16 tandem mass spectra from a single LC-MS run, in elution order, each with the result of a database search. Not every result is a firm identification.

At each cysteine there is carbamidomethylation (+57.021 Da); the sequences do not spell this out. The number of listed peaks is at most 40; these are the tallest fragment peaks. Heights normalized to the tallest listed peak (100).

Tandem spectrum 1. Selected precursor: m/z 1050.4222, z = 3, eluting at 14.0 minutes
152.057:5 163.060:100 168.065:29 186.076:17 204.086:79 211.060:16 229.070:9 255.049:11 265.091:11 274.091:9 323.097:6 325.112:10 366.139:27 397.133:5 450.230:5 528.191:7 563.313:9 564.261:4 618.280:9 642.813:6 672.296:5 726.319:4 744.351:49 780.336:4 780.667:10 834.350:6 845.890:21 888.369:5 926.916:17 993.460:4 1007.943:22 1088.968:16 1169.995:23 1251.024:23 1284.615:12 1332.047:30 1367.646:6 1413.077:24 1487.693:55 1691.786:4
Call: YKNNSDISSTR carrying about 1865 Da of N-glycan of unsettled composition (90%)
Assignments: 450.23 y4, 563.31 y5, 993.46 y9, 168.07 HexNAc-2H2O oxonium, 186.08 HexNAc-H2O oxonium, 204.09 HexNAc oxonium, 366.14 HexHexNAc oxonium, 528.19 Hex2HexNAc oxonium, 564.26 Y2^3, 618.28 Y3^3, 642.81 Y0^2, 672.30 Y4^3, 726.32 Y5^3, 744.35 Y1^2, 845.89 Y2^2, 926.92 Y3^2, 1007.94 Y4^2, 1088.97 Y5^2, 1284.62 Y0, 1487.69 Y1

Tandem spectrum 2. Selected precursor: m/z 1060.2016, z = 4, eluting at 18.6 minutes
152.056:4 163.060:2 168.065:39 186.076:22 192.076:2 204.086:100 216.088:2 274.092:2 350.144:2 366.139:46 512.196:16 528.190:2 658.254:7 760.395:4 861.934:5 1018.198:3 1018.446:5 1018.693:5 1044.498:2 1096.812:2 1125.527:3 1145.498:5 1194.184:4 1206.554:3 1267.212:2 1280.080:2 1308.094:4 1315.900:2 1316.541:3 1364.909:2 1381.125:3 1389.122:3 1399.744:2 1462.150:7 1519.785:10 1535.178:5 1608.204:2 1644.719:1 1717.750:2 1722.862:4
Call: unassigned

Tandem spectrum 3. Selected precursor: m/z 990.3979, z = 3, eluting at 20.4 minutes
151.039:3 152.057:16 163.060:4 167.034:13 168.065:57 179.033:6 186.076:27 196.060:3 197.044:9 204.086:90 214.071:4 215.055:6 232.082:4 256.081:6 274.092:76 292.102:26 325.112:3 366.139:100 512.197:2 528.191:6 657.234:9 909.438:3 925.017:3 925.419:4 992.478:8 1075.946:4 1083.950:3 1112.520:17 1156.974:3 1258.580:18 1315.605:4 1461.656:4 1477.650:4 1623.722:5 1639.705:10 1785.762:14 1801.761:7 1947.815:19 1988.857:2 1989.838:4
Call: no peptide assigned

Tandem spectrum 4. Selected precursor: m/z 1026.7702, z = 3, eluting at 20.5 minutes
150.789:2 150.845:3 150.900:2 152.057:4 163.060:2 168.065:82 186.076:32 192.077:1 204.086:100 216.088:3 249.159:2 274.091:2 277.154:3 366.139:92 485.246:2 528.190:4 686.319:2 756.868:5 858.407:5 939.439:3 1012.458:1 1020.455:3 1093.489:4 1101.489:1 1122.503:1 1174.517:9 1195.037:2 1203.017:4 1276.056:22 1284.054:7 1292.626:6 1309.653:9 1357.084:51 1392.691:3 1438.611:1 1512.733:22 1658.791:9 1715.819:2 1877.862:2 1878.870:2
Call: YLYLASN[+1768.6395]HSNK (90%)
Assignments: 485.25 y4, 686.32 y6, 277.15 b2, 249.16 a2, 168.07 HexNAc-2H2O oxonium, 186.08 HexNAc-H2O oxonium, 204.09 HexNAc oxonium, 366.14 HexHexNAc oxonium, 528.19 Hex2HexNAc oxonium, 756.87 Y1^2, 858.41 Y2^2, 939.44 Y3^2, 1020.46 Y4^2, 1101.49 Y5^2, 1309.65 Y0, 1512.73 Y1, 1658.79 Y1+Fuc, 1715.82 Y2, 1877.86 Y3, 1878.87 Y3 isotope

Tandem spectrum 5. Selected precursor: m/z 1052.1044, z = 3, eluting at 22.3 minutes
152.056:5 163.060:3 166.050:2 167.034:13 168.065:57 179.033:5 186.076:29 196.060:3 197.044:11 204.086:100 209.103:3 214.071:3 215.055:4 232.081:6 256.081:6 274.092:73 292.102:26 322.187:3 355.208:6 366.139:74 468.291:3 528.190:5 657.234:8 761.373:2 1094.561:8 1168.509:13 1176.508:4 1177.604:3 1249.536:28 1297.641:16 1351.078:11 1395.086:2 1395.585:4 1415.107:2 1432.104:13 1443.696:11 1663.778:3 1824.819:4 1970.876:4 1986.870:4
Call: N[+2059.7349]YSYVIHAK (90%)
Assignments: 355.21 y3, 468.29 y4, 168.07 HexNAc-2H2O oxonium, 186.08 HexNAc-H2O oxonium, 204.09 HexNAc oxonium, 274.09 NeuAc-H2O oxonium, 292.10 NeuAc oxonium, 366.14 HexHexNAc oxonium, 528.19 Hex2HexNAc oxonium, 657.23 HexHexNAcNeuAc oxonium, 1094.56 Y0, 1297.64 Y1, 1443.70 Y1+Fuc, 1824.82 Y4, 1986.87 Y5, 209.10 internal HA, 322.19 internal IHA

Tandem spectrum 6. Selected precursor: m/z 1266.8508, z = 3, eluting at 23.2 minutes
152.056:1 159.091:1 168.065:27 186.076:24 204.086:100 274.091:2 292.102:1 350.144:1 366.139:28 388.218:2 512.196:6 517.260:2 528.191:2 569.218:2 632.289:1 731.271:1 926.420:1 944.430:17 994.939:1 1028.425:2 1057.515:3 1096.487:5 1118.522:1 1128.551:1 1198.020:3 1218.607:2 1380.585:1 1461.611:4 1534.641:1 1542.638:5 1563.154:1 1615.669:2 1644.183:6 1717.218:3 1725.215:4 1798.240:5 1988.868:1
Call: WNNTGCQALPSQDEGPSK carrying about 1810 Da of N-glycan of unsettled composition (90%)
Assignments: 388.22 y4, 517.26 y5, 632.29 y6, 944.43 y9, 1057.52 y10, 1128.55 y11, 926.42 y9-H2O, 1028.43 b9-NH3, 168.07 HexNAc-2H2O oxonium, 186.08 HexNAc-H2O oxonium, 204.09 HexNAc oxonium, 366.14 HexHexNAc oxonium, 512.20 HexHexNAcFuc oxonium, 528.19 Hex2HexNAc oxonium, 994.94 Y0^2, 1096.49 Y1^2, 1198.02 Y2^2, 1988.87 Y0, 159.09 imm W

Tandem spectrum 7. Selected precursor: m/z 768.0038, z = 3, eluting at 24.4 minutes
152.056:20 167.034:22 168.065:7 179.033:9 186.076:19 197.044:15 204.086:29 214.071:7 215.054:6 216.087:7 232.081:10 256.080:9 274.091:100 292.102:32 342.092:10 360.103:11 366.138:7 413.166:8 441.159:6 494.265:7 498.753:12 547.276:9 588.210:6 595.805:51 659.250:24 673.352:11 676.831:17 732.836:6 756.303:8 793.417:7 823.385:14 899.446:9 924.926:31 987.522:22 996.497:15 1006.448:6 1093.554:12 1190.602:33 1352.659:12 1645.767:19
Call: no reliable match

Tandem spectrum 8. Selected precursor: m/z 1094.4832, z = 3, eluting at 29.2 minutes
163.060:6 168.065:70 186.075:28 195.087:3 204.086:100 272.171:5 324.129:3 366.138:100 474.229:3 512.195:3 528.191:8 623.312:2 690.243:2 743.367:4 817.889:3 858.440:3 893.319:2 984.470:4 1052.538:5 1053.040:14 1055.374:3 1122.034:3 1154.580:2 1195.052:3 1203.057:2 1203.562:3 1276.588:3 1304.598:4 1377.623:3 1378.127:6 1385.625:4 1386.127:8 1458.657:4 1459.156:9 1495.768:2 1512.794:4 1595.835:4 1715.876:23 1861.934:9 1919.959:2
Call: no peptide assigned

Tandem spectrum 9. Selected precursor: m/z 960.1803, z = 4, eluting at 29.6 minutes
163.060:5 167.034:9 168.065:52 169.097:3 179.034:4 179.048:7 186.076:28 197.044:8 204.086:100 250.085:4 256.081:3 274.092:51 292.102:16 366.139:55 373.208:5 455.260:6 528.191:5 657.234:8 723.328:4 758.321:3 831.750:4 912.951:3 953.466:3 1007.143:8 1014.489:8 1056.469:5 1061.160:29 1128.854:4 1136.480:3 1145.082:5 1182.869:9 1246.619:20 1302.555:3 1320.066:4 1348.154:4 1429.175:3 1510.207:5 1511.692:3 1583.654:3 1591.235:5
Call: unidentified

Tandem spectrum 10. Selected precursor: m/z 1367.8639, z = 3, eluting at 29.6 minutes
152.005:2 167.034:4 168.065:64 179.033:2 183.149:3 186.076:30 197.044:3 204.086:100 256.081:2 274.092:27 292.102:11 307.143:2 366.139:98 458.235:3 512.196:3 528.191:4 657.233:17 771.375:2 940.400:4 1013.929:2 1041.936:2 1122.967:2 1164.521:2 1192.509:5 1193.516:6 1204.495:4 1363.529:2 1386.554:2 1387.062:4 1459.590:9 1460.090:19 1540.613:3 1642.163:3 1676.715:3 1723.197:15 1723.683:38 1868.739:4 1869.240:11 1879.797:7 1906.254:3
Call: no peptide assigned

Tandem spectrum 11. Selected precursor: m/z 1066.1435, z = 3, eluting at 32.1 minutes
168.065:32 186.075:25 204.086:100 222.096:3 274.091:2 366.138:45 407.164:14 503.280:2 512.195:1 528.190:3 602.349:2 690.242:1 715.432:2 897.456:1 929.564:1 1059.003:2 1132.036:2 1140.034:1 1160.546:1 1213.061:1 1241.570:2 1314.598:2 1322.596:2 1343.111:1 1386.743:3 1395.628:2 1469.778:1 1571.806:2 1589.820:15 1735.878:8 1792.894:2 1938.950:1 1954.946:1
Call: EVN[+1809.6661]DTLLVNELK (90%)
Assignments: 503.28 y4, 602.35 y5, 715.43 y6, 929.56 y8, 168.07 HexNAc-2H2O oxonium, 186.08 HexNAc-H2O oxonium, 204.09 HexNAc oxonium, 366.14 HexHexNAc oxonium, 512.20 HexHexNAcFuc oxonium, 528.19 Hex2HexNAc oxonium, 1059.00 Y4^2, 1140.03 Y5^2, 1386.74 Y0, 1589.82 Y1, 1735.88 Y1+Fuc, 1792.89 Y2, 1938.95 Y2+Fuc, 1954.95 Y3

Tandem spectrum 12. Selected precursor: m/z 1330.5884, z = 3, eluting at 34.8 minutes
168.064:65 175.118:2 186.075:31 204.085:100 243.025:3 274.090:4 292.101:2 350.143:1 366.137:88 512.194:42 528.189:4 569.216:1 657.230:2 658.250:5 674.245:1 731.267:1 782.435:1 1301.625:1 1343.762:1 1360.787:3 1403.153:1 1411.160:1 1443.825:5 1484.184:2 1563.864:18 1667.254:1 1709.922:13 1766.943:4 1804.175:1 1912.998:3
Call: unidentified

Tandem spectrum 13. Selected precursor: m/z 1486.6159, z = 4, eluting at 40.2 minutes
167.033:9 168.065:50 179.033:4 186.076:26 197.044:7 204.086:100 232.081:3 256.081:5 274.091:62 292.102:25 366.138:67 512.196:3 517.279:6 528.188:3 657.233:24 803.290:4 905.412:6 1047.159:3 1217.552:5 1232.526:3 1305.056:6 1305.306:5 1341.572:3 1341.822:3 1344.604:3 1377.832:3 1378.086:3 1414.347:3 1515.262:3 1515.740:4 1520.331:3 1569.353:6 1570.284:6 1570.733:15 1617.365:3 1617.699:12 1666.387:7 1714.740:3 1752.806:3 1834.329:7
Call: unidentified

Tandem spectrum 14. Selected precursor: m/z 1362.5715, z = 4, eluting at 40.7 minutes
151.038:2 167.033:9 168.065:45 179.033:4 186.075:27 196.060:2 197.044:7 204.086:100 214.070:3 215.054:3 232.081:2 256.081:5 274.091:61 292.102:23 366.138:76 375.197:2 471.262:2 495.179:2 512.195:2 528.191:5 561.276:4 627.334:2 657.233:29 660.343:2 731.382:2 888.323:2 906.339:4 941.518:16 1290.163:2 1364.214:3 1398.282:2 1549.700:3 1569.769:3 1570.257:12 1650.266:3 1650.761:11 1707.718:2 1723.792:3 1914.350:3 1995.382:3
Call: unidentified

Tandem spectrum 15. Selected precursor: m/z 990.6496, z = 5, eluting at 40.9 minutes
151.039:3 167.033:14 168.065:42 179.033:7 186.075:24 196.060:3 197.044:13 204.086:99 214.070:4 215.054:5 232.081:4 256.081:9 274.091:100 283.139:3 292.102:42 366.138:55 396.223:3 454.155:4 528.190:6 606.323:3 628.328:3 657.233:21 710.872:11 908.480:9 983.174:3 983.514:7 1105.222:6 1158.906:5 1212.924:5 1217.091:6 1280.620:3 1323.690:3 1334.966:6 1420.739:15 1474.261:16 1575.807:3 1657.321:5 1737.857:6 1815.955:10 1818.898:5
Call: unidentified

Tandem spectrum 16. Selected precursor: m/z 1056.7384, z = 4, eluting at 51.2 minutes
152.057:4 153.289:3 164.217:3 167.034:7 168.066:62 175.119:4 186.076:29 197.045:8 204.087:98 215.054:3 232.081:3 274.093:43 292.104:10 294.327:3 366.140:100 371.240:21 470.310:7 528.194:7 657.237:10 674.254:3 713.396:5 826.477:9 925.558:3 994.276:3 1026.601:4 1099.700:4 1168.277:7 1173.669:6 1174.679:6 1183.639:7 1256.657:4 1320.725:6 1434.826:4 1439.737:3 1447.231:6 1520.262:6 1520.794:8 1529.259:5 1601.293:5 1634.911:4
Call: VSN[+2059.7349]QTLSLFFTVLQDVPVR picked at isotope +1 (90%)
Assignments: 175.12 y1, 371.24 y3, 470.31 y4, 713.40 y6, 826.48 y7, 925.56 y8, 1026.60 y9, 1173.67 y10, 1320.73 y11, 168.07 HexNAc-2H2O oxonium, 186.08 HexNAc-H2O oxonium, 204.09 HexNAc oxonium, 274.09 NeuAc-H2O oxonium, 292.10 NeuAc oxonium, 366.14 HexHexNAc oxonium, 528.19 Hex2HexNAc oxonium, 657.24 HexHexNAcNeuAc oxonium, 1183.64 Y1^2, 1256.66 Y1+Fuc^2, 1447.23 Y4^2, 1174.68 y10 isotope

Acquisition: Digestion of the proteins employed trypsin. The technique used to fragment the peptides was HCD.